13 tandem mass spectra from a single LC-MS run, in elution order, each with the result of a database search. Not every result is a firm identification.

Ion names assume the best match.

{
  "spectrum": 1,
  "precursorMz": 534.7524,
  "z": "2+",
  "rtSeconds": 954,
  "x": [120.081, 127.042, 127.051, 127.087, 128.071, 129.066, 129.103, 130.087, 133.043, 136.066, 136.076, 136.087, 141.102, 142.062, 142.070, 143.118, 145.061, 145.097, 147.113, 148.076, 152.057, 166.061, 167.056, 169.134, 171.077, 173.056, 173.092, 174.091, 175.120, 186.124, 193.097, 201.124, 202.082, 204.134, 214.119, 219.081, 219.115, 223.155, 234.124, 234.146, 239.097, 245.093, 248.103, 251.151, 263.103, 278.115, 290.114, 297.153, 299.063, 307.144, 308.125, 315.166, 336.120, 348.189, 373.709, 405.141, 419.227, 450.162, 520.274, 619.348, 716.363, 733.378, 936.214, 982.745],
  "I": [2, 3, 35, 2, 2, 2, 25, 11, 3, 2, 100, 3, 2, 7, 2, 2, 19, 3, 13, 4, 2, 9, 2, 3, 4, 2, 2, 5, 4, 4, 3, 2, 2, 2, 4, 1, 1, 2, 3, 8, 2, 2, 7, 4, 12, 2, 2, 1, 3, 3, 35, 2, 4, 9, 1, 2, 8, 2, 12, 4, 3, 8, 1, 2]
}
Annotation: y(1) (147.113), y(2) (234.146), y(3) (348.189), y(4) (419.227), y(5) (520.274), y(6) (619.348), b(1) (173.056), b(2) (336.120), b(3) (450.162), y(1)-18 (129.103), y(1)-17 (130.087), y(7)-17 (716.363), a(1) (145.061), a(2) (308.125), TA-28 internal (145.097), TA internal (173.092), NV-28 internal (186.124), VT internal (201.124), NS internal (202.082), NV internal (214.119), YN internal (278.115), NVT internal (315.166), immonium Y (136.076)
Rank 1: [+57.0215]-DYNVTANSK
ID confidence: good, 85%
Also possible: D[+57.0215]YNVTANSK (speculative, 5%)
Same sequence; the site is what is uncertain.
Protein's organism: Homo sapiens
Residues the ladder does not order: none

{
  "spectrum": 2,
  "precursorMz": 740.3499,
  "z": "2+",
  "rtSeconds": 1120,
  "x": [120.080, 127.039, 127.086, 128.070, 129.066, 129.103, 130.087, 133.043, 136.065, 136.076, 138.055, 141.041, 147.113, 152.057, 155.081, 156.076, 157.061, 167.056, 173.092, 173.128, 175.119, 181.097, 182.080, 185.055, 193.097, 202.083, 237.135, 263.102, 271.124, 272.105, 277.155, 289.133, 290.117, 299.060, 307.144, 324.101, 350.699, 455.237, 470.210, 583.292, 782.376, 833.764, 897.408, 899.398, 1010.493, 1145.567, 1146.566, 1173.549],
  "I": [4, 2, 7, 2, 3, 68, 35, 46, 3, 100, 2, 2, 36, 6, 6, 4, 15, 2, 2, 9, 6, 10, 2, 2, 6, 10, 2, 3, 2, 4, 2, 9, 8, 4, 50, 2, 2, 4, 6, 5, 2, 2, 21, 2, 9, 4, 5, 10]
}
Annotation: y(1) (147.113), y(2) (307.144), y(3) (470.210), y(4) (583.292), b(2) (202.083), b(4) (455.237), b(7) (782.376), b(8) (897.408), b(9) (1010.493), b(10) (1173.549), y(1)-18 (129.103), y(1)-17 (130.087), y(2)-18 (289.133), y(2)-17 (290.117), a(10) (1145.567), LY internal (277.155), YC[+57.0215] internal (324.101), immonium C(cam) (133.043), immonium Y (136.076), a(10) isotope (1146.566)
Rank 1: [+57.0215]-GSPRPTEDLYC[+57.0215]K
ID confidence: fair, 70%
Also possible: none found

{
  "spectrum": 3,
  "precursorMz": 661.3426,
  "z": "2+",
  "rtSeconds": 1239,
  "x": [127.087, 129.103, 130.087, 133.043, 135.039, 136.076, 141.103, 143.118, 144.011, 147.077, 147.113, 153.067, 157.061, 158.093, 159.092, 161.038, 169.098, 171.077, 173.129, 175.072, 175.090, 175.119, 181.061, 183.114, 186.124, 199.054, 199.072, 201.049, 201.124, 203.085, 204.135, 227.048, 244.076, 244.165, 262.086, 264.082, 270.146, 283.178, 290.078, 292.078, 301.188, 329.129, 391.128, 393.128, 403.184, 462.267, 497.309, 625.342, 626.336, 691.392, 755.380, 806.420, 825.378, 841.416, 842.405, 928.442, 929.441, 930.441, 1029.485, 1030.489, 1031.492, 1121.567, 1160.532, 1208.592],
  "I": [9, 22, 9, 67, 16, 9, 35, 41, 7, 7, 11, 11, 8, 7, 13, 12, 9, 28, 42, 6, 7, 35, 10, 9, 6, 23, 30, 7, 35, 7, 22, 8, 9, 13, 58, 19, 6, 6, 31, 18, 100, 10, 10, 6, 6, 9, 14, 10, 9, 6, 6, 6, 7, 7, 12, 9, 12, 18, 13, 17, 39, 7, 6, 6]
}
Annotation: none
Rank 1: no confident match

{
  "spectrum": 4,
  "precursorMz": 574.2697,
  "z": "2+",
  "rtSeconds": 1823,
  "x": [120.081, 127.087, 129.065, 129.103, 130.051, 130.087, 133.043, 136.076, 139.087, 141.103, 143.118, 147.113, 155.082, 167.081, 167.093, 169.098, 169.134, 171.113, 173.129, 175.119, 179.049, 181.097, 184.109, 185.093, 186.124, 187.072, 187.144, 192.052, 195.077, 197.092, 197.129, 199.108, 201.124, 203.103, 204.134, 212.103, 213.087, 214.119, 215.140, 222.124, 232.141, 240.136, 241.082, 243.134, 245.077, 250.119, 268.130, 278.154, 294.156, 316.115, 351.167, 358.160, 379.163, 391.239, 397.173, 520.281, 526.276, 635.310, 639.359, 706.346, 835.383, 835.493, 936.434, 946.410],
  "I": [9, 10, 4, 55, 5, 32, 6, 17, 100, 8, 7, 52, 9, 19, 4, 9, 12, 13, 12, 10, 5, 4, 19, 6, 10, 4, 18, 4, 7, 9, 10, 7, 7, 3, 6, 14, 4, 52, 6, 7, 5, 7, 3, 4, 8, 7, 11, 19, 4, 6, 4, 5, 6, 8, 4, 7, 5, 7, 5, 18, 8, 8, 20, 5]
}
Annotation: y(1) (147.113), y(2) (278.154), y(3) (391.239), y(4) (520.281), y(5) (635.310), y(6) (706.346), y(7) (835.383), y(8) (936.434), b(2) (212.103), y(1)-18 (129.103), y(1)-17 (130.087), a(2) (184.109), EAD internal (316.115), DEL internal (358.160)
Rank 1: [+57.0215]-GPTEADELMK
ID confidence: fair, 65%
Also possible: none found

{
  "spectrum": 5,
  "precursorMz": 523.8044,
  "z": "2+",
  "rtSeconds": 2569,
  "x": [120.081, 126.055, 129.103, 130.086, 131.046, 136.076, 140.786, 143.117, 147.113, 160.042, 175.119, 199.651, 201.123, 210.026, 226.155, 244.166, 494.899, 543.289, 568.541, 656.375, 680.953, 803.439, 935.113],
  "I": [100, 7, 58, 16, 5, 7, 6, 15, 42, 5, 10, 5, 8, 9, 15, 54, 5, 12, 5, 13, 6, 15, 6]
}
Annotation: y(1) (147.113), y(2) (244.166), b(4) (543.289), b(5) (656.375), b(6) (803.439), y(1)-18 (129.103), y(1)-17 (130.086), y(2)-18 (226.155), a(1) (143.117), immonium F (120.081)
Rank 1: [+57.0215]-LRTDLFPK
ID confidence: fair, 65%
Also possible: none found

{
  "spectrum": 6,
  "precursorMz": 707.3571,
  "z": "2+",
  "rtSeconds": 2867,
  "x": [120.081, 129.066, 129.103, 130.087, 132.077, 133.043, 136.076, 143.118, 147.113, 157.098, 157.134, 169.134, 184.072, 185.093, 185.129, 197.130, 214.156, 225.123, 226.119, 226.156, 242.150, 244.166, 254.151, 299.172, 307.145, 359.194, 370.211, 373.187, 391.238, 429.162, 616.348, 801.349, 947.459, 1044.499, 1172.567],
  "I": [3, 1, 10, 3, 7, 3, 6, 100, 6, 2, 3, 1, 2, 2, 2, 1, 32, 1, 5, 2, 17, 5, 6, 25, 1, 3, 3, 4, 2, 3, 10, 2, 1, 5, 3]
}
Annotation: y(1) (147.113), y(2) (244.166), y(3) (391.238), y(5) (616.348), y(8) (947.459), y(9) (1044.499), y(11) (1172.567), b(2) (242.150), b(3) (299.172), b(4) (370.211), y(1)-18 (129.103), y(1)-17 (130.087), y(2)-18 (226.156), a(1) (143.118), a(2) (214.156), AG internal (129.066), PS-28 internal (157.098), PS internal (185.093), PQ internal (226.119), PQF internal (373.187), PSED internal (429.162), immonium F (120.081)
Rank 1: [+57.0215]-LAGAPSEDPQFPK
ID confidence: fair, 70%
Also possible: none found

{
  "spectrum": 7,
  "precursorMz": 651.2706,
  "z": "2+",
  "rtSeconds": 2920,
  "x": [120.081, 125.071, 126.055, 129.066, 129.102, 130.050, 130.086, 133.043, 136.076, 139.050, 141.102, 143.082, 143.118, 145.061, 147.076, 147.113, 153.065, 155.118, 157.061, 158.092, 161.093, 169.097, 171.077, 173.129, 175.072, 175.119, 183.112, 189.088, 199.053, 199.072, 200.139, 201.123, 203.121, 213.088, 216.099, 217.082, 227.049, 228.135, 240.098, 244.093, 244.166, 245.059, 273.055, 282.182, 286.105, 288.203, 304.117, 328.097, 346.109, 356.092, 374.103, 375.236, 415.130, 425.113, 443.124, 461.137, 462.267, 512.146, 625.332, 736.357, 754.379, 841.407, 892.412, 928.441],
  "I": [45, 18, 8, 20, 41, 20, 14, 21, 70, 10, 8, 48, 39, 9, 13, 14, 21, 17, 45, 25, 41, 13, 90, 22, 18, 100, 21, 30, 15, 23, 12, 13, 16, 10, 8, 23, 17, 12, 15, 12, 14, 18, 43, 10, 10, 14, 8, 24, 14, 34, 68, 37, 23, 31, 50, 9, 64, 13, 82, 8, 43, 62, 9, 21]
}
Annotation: y(1) (175.119), y(2) (288.203), y(3) (375.236), y(4) (462.267), y(5) (625.332), y(6) (754.379), y(7) (841.407), y(8) (928.441), b(2) (273.055), b(3) (374.103), b(4) (461.137), y(1)-17 (158.092), y(6)-18 (736.357), b(3)-18 (356.092), b(4)-18 (443.124), a(2) (245.059), a(3) (346.109), SS-28 internal (147.076), SS-18 internal (157.061), TS-28 internal (161.093), TS-18 internal (171.077), SL-28 internal (173.129), SS internal (175.072), SL-18 internal (183.112), TS internal (189.088), SE-18 internal (199.072), SL internal (201.123), SE internal (217.082), SSE-18 internal (286.105), SSE internal (304.117), immonium Y (136.076)
Rank 1: C[+39.9949]ETSSEYSSLR
ID confidence: fair, 75%
Also possible: none found

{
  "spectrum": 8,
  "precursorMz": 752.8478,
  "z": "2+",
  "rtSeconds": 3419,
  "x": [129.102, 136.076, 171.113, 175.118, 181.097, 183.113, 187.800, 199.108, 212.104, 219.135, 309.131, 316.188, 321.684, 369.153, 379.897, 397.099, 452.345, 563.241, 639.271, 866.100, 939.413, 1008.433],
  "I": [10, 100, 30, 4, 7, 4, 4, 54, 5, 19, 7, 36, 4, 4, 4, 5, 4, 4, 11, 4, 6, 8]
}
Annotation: y(2) (219.135), y(3) (316.188), b(2) (309.131), b(5) (639.271), b(9) (939.413), b(10)-18 (1008.433), GI internal (171.113), PT-18 internal (181.097), PT internal (199.108), immonium Y (136.076)
Rank 1: [+57.0215]-NHC[+57.0215]GIASAASYPTV
ID confidence: speculative, 35%
Also possible: none found

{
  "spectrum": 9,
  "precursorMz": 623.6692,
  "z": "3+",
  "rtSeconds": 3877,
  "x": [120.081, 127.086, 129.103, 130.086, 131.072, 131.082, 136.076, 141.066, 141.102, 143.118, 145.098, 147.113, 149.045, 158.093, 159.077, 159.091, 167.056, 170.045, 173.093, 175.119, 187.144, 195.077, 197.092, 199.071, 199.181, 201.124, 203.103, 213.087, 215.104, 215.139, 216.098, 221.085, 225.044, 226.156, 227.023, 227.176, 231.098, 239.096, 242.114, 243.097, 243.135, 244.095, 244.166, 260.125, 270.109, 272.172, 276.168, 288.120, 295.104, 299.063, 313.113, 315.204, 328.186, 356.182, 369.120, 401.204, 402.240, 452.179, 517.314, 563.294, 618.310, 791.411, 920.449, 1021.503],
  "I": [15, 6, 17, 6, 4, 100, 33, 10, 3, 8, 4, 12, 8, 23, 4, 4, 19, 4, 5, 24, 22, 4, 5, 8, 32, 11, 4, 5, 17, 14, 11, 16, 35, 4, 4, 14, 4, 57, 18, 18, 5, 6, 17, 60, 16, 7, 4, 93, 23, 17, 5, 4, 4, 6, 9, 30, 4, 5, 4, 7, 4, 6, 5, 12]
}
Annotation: y(1) (175.119), y(2) (276.168), y(4) (517.314), b(1) (159.077), b(2) (288.120), b(3) (401.204), y(1)-17 (158.093), b(2)-18 (270.109), a(1) (131.082), a(2) (260.125)
Rank 1: [+57.0215]-TELLPGDRDNLAIQTR
ID confidence: speculative, 35%
Also possible: none found

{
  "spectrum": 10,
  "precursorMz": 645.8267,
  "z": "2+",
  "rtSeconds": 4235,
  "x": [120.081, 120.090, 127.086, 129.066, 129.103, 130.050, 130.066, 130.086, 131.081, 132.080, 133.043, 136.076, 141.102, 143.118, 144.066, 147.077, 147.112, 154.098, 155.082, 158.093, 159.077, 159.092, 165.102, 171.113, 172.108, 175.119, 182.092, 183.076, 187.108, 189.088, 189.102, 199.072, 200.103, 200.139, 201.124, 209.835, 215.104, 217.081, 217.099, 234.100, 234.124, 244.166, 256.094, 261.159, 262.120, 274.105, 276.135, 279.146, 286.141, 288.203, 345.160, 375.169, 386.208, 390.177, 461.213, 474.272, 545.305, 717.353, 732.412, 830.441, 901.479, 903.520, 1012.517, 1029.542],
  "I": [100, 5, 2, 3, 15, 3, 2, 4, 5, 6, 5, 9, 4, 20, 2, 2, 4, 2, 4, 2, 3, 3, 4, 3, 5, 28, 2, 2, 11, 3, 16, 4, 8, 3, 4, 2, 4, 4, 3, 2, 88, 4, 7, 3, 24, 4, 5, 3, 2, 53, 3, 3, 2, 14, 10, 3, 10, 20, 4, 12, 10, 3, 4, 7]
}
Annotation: y(1) (175.119), y(2) (288.203), y(4) (474.272), y(5) (545.305), y(7) (717.353), y(8) (830.441), y(9) (901.479), y(10) (1029.542), b(2) (262.120), b(3) (390.177), b(4) (461.213), y(1)-17 (158.093), y(3)-17 (386.208), y(10)-17 (1012.517), a(2) (234.124), LG-28 internal (143.118), LG internal (171.113), QA-28 internal (172.108), QA internal (200.103), FQ internal (276.135), LGD internal (286.141), immonium F (120.081)
Rank 1: [+57.0215]-GFQALGDAADIR
ID confidence: fair, 70%
Also possible: none found

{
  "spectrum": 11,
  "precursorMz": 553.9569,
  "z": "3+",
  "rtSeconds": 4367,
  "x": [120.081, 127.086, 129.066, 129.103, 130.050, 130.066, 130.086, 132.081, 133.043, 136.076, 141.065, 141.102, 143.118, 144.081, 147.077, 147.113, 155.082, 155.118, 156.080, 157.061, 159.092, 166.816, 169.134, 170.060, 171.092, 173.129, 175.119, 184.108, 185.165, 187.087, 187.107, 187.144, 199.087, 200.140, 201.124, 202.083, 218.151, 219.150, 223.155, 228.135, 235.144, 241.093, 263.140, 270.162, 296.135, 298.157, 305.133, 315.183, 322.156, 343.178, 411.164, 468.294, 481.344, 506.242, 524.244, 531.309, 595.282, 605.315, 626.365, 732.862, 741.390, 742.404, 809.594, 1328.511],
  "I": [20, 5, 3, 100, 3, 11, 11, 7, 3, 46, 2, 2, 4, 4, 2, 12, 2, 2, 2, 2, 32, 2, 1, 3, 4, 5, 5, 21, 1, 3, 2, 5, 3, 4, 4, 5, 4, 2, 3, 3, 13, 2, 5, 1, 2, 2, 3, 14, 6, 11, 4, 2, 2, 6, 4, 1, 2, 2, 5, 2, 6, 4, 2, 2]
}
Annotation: y(1) (147.113), y(2) (218.151), y(4) (468.294), y(6) (626.365), y(7) (741.390), b(2) (343.178), b(3) (506.242), b(4) (605.315), y(1)-17 (130.086), y(2)-18 (200.140), y(2)-17 (201.124), a(1) (129.103), a(2) (315.183), VS internal (187.107), SN internal (202.083), NI internal (228.135), YV-28 internal (235.144), YV internal (263.140), GTH internal (296.135), DGTH internal (411.164), immonium Y (136.076), immonium W (159.092)
Rank 1: [+57.0215]-VWYVSNIDGTHIAK
ID confidence: fair, 75%
Also possible: none found

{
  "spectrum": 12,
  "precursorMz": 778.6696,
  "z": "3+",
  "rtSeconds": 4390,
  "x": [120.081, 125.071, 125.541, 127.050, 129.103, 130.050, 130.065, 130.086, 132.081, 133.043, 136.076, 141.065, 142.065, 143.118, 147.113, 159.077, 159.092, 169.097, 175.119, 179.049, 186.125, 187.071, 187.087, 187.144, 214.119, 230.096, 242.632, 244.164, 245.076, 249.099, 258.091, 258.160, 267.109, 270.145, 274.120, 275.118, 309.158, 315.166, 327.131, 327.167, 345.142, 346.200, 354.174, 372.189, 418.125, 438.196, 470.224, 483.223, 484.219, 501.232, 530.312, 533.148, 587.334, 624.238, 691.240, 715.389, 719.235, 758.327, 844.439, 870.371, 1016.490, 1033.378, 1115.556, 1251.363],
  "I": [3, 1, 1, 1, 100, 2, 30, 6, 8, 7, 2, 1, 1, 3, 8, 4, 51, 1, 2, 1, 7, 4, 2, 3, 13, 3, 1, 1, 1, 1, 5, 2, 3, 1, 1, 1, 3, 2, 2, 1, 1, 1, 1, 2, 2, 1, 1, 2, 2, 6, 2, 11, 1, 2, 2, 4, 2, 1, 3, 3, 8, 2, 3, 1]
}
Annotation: y(1) (147.113), y(4) (530.312), y(5) (587.334), y(7) (715.389), y(8) (844.439), y(10) (1016.490), y(11) (1115.556), b(2) (214.119), b(3) (315.166), b(4) (372.189), b(5) (501.232), b(7) (758.327), b(9) (1033.378), y(1)-17 (130.086), b(4)-18 (354.174), b(5)-18 (483.223), a(1) (129.103), a(2) (186.125), GT-18 internal (141.065), GT internal (159.077), GE internal (187.071), PC[+57.0215]-28 internal (230.096), DE internal (245.076), PC[+57.0215] internal (258.091), GTGE internal (345.142), PC[+57.0215]C[+57.0215] internal (418.125), PC[+57.0215]C[+57.0215]D internal (533.148), PC[+57.0215]C[+57.0215]DW internal (719.235), immonium F (120.081), immonium C(cam) (133.043), immonium W (159.092)
Rank 1: [+57.0215]-VGTGEPC[+57.0215]C[+57.0215]DWVGDEGAGHFVK
ID confidence: fair, 70%
Also possible: none found

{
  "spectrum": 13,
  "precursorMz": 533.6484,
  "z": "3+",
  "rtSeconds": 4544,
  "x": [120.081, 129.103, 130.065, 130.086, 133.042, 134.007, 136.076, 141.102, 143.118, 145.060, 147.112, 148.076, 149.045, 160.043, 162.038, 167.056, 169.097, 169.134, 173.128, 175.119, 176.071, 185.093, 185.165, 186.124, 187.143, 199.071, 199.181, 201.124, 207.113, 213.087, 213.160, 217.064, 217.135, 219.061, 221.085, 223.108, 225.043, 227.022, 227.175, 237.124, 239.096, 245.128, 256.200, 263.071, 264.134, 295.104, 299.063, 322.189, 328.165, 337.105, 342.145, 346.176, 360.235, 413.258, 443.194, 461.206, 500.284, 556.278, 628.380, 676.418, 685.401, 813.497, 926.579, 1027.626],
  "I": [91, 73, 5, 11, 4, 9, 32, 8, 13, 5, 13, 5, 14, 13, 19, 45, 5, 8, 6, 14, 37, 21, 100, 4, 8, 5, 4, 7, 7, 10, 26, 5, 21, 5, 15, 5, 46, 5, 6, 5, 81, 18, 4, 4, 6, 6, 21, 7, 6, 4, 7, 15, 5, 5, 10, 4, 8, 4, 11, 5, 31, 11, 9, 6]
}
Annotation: y(1) (147.112), y(5) (685.401), y(6) (813.497), y(7) (926.579), y(8) (1027.626), b(2) (213.160), y(1)-18 (129.103), y(1)-17 (130.086), a(2) (185.165), PFT-18 internal (328.165), PFT internal (346.176), DPFT internal (461.206), immonium F (120.081)
Rank 1: VLDPFTIKPLD[+57.0215]RK
ID confidence: tentative, 45%
Also possible: VLDPFTIK[+57.0215]PLDRK (speculative, 5%)
Same sequence; the site is what is uncertain.

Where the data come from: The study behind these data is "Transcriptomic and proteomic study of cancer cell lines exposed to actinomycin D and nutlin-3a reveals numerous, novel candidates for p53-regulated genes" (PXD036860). Biological source: Homo sapiens. The study searches for new candidate p53-regulated genes using cancer cell lines exposed to p53-activating agents. For proteomics, A549 cells were left untreated or treated with actinomycin D plus nutlin-3a, and both cell lysates and conditioned serum-free medium (secretome) were analysed by label-free LC-MS/MS in triplicate. Proteolysis was carried out with trypsin. Instrument used: Q Exactive. Fragmentation used: HCD.